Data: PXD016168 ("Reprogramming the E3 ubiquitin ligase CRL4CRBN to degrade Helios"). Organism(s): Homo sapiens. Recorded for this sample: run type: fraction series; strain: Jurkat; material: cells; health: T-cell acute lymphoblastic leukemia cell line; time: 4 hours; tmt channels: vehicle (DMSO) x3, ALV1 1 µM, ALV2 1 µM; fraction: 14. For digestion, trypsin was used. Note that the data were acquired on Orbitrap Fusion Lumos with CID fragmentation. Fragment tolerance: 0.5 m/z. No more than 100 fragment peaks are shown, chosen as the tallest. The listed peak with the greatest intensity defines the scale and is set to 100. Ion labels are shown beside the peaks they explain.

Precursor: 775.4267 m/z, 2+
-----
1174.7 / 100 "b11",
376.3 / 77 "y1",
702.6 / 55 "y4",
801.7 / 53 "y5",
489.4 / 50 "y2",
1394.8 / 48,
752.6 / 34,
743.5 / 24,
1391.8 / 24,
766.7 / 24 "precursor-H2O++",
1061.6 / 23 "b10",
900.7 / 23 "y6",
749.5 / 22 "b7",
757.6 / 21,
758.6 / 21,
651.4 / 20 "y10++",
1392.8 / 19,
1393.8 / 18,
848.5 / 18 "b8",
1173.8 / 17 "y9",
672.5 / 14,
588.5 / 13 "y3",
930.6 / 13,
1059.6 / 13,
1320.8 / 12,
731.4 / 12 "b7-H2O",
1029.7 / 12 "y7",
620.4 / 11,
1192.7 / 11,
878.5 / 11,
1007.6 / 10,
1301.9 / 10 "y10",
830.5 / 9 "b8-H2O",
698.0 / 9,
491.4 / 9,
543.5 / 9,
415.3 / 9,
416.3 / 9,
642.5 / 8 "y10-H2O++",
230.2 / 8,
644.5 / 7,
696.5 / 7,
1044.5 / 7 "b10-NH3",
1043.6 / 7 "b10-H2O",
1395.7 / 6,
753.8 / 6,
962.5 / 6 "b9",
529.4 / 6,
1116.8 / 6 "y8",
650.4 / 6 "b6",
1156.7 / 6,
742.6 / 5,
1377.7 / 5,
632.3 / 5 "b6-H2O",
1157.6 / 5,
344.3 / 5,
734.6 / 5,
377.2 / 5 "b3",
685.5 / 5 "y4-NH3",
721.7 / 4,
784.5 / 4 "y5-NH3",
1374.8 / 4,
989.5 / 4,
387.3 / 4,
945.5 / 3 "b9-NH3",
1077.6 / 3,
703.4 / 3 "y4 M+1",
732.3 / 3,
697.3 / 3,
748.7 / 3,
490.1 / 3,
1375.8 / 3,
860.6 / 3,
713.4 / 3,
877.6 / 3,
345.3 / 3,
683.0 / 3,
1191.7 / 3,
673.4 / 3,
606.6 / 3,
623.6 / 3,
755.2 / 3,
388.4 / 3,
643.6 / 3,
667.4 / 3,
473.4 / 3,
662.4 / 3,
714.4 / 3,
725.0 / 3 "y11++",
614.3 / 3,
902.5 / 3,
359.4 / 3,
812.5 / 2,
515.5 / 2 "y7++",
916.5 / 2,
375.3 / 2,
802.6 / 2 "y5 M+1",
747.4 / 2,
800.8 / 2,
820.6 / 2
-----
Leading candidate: TM(ox)QGSEVVNVLK(tmt)
Probability: 0.99
PTMs: oxidation on M2 and a TMT 6/10/11-plex tag on K12; Formula: C63[13C]4H117N16[15N]O22S; Bonds covered: 11 of 11; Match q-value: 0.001; Protein's organism: Homo sapiens; Observed mass: 1548.839 Da